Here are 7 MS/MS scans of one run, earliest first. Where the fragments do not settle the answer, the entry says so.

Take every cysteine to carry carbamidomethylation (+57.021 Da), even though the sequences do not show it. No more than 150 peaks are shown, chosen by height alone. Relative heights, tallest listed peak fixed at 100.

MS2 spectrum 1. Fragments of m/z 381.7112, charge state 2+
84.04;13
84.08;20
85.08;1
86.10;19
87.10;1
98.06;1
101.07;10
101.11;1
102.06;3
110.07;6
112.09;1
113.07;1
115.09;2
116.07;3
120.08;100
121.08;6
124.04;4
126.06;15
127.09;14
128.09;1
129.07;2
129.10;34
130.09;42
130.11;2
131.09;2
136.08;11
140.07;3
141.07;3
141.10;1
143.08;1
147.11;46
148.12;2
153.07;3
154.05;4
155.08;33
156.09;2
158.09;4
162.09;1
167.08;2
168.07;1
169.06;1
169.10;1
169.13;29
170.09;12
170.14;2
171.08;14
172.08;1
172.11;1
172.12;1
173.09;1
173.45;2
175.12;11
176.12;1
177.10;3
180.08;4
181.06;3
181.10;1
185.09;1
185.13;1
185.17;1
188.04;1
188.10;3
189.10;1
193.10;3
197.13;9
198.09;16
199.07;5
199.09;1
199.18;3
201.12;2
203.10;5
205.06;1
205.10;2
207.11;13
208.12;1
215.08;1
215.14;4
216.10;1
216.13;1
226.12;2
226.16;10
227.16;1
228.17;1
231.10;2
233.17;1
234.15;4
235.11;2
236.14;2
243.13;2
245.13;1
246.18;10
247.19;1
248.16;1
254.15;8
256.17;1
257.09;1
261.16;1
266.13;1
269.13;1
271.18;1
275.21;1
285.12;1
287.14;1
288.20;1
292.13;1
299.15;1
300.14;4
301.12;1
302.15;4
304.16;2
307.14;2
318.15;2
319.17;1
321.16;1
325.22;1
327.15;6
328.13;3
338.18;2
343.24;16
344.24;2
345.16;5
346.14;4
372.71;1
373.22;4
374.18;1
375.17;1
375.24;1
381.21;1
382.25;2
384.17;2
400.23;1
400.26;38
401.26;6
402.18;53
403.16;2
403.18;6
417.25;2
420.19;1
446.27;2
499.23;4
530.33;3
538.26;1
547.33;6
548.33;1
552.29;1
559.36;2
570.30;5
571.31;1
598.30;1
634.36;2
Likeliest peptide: QSFGPVK 0.99
Calculated monoisotopic mass: 761.4072 Da
Annotation: 84.04 immonium Q-NH3, 84.08 immonium K-NH3, 85.08 immonium K-NH3 iso1, 101.07 a1, 101.11 immonium K, 120.08 immonium F, 121.08 immonium F iso1, 127.09 internal-GP-CO, 128.09 internal-GP-CO iso1, 129.10 y1-H2O, 130.09 y1-NH3, 130.11 y1-H2O iso1, 131.09 y1-NH3 iso1, 147.11 y1, 148.12 y1 iso1, 155.08 internal-GP, 156.09 internal-GP iso1, 169.13 internal-PV-CO, 170.14 internal-PV-CO iso1, 177.10 internal-FG-CO, 188.10 a2, 197.13 internal-PV, 198.09 b2-H2O, 199.07 b2-NH3, 199.09 b2-H2O iso1, 205.10 internal-FG, 207.11 internal-SF-CO, 208.12 internal-SF-CO iso1, 216.10 b2, 228.17 y2-H2O, 235.11 internal-SF, 246.18 y2, 247.19 y2 iso1, 254.15 internal-GPV, 292.13 internal-SFG, 302.15 internal-FGP, 325.22 y3-H2O, 343.24 y3, 344.24 y3 iso1, 345.16 b3-H2O, 346.14 b3-NH3, 372.71 parent-H2O 2+, 382.25 y4-H2O, 400.26 y4, 401.26 y4 iso1, 402.18 b4-H2O, 403.16 b4-NH3, 403.18 b4-H2O iso1, 420.19 b4, 499.23 b5-H2O, 547.33 y5, 548.33 y5 iso1, 598.30 b6-H2O, 634.36 y6

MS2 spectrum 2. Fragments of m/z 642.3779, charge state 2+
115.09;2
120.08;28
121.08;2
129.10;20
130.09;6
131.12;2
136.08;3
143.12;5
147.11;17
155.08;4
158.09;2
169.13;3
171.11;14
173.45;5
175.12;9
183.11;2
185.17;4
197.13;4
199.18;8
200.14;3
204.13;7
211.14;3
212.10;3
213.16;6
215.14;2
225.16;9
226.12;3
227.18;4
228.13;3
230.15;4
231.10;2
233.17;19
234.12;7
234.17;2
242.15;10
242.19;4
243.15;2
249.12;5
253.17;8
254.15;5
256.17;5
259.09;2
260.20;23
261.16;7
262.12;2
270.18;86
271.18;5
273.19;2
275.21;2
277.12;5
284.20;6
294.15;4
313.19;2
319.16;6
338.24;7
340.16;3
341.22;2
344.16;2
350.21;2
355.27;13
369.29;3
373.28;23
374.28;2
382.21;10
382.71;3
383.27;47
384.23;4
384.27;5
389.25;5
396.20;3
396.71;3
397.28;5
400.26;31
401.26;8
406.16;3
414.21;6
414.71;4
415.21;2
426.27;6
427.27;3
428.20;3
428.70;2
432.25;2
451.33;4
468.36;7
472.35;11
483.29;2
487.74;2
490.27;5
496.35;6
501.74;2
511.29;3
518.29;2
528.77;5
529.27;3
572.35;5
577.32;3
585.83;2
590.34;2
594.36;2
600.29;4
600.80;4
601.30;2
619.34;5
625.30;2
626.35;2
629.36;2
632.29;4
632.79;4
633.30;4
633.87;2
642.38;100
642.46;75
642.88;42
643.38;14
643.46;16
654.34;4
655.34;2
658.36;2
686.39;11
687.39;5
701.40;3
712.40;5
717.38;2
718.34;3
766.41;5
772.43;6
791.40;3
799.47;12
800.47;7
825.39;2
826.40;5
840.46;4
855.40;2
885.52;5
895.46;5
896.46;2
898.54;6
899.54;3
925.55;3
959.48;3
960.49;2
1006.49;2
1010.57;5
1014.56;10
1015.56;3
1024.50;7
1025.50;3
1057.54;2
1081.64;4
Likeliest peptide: LRELAEQLGVR 0.90
Calculated monoisotopic mass: 1282.7357 Da
Annotation: 158.09 y1-NH3, 175.12 y1, 253.17 b2-NH3, 382.21 b3-NH3, 572.35 y5, 577.32 y10-NH3 2+, 585.83 y10 2+, 633.87 parent-NH3 2+, 642.38 parent 2+, 642.88 parent 2+ iso1, 643.38 parent 2+ iso2, 701.40 y6, 712.40 b6, 772.43 y7, 840.46 b7, 885.52 y8, 1010.57 b9, 1014.56 y9, 1015.56 y9 iso1
Another precursor seems to contribute: LFEEFTENKK, charge 2, m/z 642.83; its peaks: 147.11 y1, 261.16 b2, 275.21 y2, 389.25 y3, 518.29 y4, 619.34 y5, 766.41 y6, 895.46 y7, 1024.50 y8

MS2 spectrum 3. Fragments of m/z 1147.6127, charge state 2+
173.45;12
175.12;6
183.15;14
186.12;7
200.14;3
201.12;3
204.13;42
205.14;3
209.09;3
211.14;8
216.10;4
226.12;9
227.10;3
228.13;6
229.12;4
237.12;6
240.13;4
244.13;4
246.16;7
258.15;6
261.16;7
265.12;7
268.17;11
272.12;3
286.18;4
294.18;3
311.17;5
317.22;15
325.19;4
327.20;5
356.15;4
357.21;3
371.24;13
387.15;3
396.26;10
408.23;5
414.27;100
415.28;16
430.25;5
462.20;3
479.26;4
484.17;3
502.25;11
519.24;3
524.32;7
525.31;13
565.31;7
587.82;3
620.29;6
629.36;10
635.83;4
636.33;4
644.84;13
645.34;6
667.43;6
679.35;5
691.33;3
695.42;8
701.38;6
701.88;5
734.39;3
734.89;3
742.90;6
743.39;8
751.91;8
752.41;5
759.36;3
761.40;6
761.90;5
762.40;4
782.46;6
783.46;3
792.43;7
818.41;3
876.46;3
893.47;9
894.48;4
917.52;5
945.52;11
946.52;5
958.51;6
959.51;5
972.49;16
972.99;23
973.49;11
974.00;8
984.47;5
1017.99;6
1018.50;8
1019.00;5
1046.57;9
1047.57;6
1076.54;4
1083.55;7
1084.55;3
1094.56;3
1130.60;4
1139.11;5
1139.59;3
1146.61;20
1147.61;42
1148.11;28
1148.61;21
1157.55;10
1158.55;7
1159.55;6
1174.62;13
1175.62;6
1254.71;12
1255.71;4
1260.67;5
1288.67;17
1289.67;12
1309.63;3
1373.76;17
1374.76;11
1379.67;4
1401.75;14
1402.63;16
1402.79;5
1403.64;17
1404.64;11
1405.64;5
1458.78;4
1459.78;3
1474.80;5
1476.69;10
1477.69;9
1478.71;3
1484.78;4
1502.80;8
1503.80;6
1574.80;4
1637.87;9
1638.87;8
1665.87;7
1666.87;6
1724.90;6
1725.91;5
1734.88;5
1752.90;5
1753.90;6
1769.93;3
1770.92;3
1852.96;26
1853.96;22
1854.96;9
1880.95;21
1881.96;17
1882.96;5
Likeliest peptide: LTRPQVSYTQNITYSQPLGK 0.99
Calculated monoisotopic mass: 2293.2066 Da
Annotation: 183.15 internal-PL-CO, 186.12 y2-H2O, 200.14 internal-QV-CO, 204.13 y2, 205.14 y2 iso1, 211.14 internal-PL, 216.10 internal-SQ, 226.12 internal-PQ, 228.13 internal-QV, 237.12 internal-YT-CO, 265.12 internal-YT, 268.17 internal-PLG, 317.22 y3, 325.19 internal-PQV, 371.24 b3, 396.26 y4-H2O, 414.27 y4, 415.28 y4 iso1, 525.31 y5-NH3, 587.82 b10 2+, 629.36 y6, 635.83 b11-H2O 2+, 636.33 b11-NH3 2+, 644.84 b11 2+, 645.34 b11 2+ iso1, 667.43 a6, 695.42 b6, 701.38 b12 2+, 701.88 b12 2+ iso1, 742.90 b13-H2O 2+, 743.39 b13-NH3 2+, 751.91 b13 2+, 752.41 b13 2+ iso1, 782.46 b7, 783.46 b7 iso1, 792.43 y7, 876.46 y8-NH3, 893.47 y8, 894.48 y8 iso1, 917.52 a8, 945.52 b8, 946.52 b8 iso1, 1046.57 b9, 1047.57 b9 iso1, 1139.11 parent-NH3 2+, 1147.61 parent 2+, 1148.11 parent 2+ iso1, 1148.61 parent 2+ iso2, 1174.62 b10, 1175.62 b10 iso1, 1260.67 a11, 1288.67 b11, 1289.67 b11 iso1, 1373.76 a12, 1374.76 a12 iso1, 1401.75 b12, 1474.80 a13, 1484.78 b13-H2O, 1502.80 b13, 1503.80 b13 iso1, 1637.87 a14, 1638.87 a14 iso1, 1665.87 b14, 1666.87 b14 iso1, 1724.90 a15, 1725.91 a15 iso1, 1734.88 b15-H2O, 1752.90 b15, 1753.90 b15 iso1, 1852.96 a16, 1853.96 a16 iso1, 1854.96 a16 iso2, 1880.95 b16, 1881.96 b16 iso1, 1882.96 b16 iso2

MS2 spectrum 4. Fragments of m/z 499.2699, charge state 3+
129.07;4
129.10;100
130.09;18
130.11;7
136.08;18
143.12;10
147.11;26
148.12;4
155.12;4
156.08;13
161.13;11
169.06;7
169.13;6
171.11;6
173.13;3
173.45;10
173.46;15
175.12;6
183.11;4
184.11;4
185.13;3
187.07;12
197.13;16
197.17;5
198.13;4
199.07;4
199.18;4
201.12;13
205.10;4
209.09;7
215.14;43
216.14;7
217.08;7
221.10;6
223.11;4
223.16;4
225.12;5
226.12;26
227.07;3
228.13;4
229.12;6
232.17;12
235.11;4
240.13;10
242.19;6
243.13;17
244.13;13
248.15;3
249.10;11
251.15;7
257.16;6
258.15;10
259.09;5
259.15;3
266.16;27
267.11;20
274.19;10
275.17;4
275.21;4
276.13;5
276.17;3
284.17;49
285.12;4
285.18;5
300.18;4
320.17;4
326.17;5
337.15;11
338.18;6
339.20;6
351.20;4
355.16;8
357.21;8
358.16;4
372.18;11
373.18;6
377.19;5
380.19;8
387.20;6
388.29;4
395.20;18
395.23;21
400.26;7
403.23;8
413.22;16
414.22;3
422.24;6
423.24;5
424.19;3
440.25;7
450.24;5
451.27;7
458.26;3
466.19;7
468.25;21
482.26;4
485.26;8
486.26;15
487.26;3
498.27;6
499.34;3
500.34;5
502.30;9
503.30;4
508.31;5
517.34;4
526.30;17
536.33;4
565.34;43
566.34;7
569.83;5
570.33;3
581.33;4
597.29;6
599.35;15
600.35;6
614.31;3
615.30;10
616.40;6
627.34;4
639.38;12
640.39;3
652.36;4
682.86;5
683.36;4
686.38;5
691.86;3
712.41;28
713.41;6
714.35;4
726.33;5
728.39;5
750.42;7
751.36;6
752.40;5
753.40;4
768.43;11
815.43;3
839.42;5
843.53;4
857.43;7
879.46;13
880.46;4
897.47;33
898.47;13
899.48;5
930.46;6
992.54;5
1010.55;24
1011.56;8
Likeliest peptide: IEDKIEELIEHK 0.98
Calculated monoisotopic mass: 1494.7930 Da
Annotation: 129.10 y1-H2O, 130.09 y1-NH3, 130.11 y1-H2O iso1, 147.11 y1, 148.12 y1 iso1, 215.14 a2, 216.14 a2 iso1, 225.12 b2-H2O, 243.13 b2, 266.16 y2-H2O, 284.17 y2, 285.18 y2 iso1, 355.16 internal-EDK-H2O, 357.21 internal-DKI, 358.16 b3, 372.18 internal-IEE, 373.18 internal-EDK, 380.19 internal-IEH, 395.20 y3-H2O, 413.22 y3, 414.22 y3 iso1, 458.26 a4, 468.25 b4-H2O, 485.26 internal-IEEL, 486.26 b4, 487.26 b4 iso1, 526.30 y4, 569.83 y9 2+, 570.33 y9 2+ iso1, 581.33 b5-H2O, 627.34 y10 2+, 639.38 y5, 640.39 y5 iso1, 682.86 y11-H2O 2+, 683.36 y11-H2O 2+ iso1, 691.86 y11 2+, 728.39 b6, 750.42 y6-H2O, 768.43 y6, 839.42 b7-H2O, 857.43 b7, 879.46 y7-H2O, 880.46 y7-H2O iso1, 897.47 y7, 898.47 y7 iso1, 899.48 y7 iso2, 992.54 y8-H2O, 1010.55 y8, 1011.56 y8 iso1

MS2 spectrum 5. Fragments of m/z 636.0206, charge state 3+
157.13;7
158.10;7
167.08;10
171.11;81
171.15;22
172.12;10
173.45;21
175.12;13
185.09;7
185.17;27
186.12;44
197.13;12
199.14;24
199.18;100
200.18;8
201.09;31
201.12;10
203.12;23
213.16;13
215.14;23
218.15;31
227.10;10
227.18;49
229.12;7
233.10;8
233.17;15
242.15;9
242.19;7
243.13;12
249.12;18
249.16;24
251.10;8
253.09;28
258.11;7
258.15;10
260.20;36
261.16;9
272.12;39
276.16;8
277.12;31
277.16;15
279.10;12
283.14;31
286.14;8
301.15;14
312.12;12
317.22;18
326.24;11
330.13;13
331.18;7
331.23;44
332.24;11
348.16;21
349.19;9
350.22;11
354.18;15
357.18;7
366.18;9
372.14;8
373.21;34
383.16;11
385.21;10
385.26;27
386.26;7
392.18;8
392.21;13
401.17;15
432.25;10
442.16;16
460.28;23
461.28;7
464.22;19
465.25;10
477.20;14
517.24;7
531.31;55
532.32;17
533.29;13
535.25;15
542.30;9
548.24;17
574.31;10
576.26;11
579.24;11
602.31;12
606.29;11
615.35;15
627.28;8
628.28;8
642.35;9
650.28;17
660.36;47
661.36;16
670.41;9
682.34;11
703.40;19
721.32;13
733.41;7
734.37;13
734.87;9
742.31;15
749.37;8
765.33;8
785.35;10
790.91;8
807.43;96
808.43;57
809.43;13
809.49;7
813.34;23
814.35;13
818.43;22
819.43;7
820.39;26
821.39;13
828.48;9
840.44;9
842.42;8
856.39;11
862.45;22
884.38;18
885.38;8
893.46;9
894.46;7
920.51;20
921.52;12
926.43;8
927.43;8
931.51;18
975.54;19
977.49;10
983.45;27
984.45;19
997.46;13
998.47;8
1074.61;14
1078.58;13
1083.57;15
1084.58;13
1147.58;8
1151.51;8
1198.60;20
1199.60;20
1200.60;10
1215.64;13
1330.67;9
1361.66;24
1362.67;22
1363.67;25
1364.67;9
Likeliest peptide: LIVIHDHFLDGLTDVAK 0.99
Calculated monoisotopic mass: 1905.0360 Da
Annotation: 199.18 a2, 200.18 a2 iso1, 201.12 y2-NH3, 218.15 y2, 227.18 b2, 258.15 y5-H2O 2+, 317.22 y3, 326.24 b3, 432.25 y4, 533.29 y5, 703.40 y7, 734.37 y13 2+, 734.87 y13 2+ iso1, 790.91 y14 2+, 818.43 y8, 819.43 y8 iso1, 828.48 b7, 840.44 y15 2+, 931.51 y9, 975.54 b8, 1078.58 y10, 1198.60 y11-NH3, 1199.60 y11-NH3 iso1, 1200.60 y11-NH3 iso2, 1215.64 y11, 1330.67 y12
Another precursor seems to contribute: VVVIEDLISTGK, charge 2, m/z 636.87; its peaks: 199.14 b2, 392.21 y4, 733.41 y7, 862.45 y8, 1074.61 y10

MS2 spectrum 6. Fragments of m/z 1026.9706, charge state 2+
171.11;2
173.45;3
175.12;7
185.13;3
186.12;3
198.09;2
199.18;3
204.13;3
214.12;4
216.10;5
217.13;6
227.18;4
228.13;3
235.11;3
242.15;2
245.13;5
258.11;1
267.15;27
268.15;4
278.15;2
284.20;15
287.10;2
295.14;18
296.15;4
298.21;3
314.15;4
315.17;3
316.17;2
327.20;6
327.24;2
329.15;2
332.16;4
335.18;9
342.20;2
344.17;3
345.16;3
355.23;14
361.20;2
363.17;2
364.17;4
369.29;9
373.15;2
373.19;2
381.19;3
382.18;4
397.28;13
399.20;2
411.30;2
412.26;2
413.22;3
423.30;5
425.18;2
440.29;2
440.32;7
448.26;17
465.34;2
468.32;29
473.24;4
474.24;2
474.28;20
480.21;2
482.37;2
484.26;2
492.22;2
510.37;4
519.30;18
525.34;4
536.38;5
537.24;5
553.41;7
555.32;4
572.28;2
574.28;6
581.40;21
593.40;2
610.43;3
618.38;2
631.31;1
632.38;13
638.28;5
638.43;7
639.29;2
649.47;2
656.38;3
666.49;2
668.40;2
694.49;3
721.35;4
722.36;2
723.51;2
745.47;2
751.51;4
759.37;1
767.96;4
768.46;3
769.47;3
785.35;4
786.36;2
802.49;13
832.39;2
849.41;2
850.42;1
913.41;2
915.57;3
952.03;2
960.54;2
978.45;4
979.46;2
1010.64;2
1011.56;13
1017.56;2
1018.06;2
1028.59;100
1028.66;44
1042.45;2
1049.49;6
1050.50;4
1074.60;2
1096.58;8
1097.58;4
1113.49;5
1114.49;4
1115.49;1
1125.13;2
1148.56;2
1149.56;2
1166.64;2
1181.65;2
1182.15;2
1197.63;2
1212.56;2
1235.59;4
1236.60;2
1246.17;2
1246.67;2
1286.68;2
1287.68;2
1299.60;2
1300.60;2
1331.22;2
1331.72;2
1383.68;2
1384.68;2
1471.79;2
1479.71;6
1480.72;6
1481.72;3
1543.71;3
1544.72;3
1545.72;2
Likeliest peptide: FFSQPFSVAEQFTGM(ox)EGK 0.90
Calculated monoisotopic mass: 2051.9299 Da
Annotation: 186.12 y2-H2O, 204.13 y2, 267.15 a2, 268.15 a2 iso1, 295.14 b2, 296.15 b2 iso1, 315.17 y3-H2O, 364.17 b3-H2O, 382.18 b3, 473.24 y5-CH4SO, 474.24 y5-CH4SO iso1, 480.21 y4, 492.22 b4-H2O, 537.24 y5, 574.28 y6-CH4SO, 638.28 y6, 639.29 y6 iso1, 721.35 y7-CH4SO, 722.36 y7-CH4SO iso1, 785.35 y7, 786.36 y7 iso1, 849.41 y8-CH4SO, 850.42 y8-CH4SO iso1, 913.41 y8, 978.45 y9-CH4SO, 979.46 y9-CH4SO iso1, 1042.45 y9, 1049.49 y10-CH4SO, 1050.50 y10-CH4SO iso1, 1113.49 y10, 1114.49 y10 iso1, 1115.49 y10 iso2, 1148.56 y11-CH4SO, 1149.56 y11-CH4SO iso1, 1212.56 y11, 1235.59 y12-CH4SO, 1236.60 y12-CH4SO iso1, 1299.60 y12, 1300.60 y12 iso1, 1479.71 y14-CH4SO, 1480.72 y14-CH4SO iso1, 1481.72 y14-CH4SO iso2, 1543.71 y14, 1544.72 y14 iso1, 1545.72 y14 iso2

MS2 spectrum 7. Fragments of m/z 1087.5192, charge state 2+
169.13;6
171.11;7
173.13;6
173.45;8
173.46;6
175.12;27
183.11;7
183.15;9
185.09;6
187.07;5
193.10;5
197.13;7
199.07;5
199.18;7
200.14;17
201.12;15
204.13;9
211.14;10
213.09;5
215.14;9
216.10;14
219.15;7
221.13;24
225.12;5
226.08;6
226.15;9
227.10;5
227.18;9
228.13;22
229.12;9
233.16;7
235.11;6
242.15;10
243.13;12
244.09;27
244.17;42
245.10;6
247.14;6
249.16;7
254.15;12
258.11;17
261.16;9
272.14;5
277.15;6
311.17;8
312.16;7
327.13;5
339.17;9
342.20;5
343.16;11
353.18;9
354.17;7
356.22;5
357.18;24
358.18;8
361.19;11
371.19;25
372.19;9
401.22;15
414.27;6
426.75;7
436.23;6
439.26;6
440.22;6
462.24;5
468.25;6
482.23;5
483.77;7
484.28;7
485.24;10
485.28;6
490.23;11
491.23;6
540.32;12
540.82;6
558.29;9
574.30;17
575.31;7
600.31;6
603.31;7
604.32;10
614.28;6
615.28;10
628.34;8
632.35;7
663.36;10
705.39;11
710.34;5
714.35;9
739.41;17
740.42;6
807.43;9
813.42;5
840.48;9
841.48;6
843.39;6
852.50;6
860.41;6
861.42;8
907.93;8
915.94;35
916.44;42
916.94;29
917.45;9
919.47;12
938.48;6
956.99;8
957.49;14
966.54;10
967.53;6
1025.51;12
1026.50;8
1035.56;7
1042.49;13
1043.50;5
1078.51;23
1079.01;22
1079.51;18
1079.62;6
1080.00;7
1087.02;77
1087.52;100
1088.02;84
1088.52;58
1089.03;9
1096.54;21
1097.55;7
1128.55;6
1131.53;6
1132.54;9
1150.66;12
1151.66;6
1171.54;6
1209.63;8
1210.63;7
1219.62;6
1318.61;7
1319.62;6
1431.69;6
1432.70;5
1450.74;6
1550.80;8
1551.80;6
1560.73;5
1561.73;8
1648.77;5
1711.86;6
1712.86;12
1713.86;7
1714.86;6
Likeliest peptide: NIDNRELFESYENIFNR as its M+1 isotope 0.80; or DIDNRELFESYENIFNR 0.05
Different peptides fit this precursor.
Annotation (first sequence): 175.12 y1, 200.14 a2, 228.13 b2, 272.14 y2-NH3, 343.16 b3, 436.23 y3, 663.36 y5, 915.94 y14 2+, 916.44 y14 2+ iso1, 916.94 y14 2+ iso2, 917.45 y14 2+ iso3, 1042.49 y8, 1043.50 y8 iso1, 1078.51 parent-NH3 2+, 1079.01 parent-NH3 2+ iso1, 1079.51 parent-NH3 2+ iso2, 1080.00 parent-NH3 2+ iso3, 1087.02 parent 2+, 1087.52 parent 2+ iso1, 1088.02 parent 2+ iso2, 1088.52 parent 2+ iso3, 1131.53 b9, 1132.54 b9 iso1, 1171.54 y9, 1318.61 y10, 1319.62 y10 iso1, 1431.69 y11, 1432.70 y11 iso1, 1560.73 y12, 1561.73 y12 iso1

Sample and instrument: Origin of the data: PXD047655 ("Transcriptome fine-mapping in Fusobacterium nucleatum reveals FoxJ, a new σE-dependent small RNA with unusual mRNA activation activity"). In terms of species, the sample is from Fusobacterium nucleatum subsp. nucleatum ATCC 23726. Gel band excision with in-gel trypsin digestion, or reduction/alkylation, acetone precipitation, Lys-C/trypsin digestion of total protein; nanoLC-MS/MS on Orbitrap Fusion ETD with EASY-nLC 1000; MaxQuant label-free quantification. For digestion, trypsin was used. Peptides were fragmented with HCD and the spectra were recorded on Orbitrap Fusion.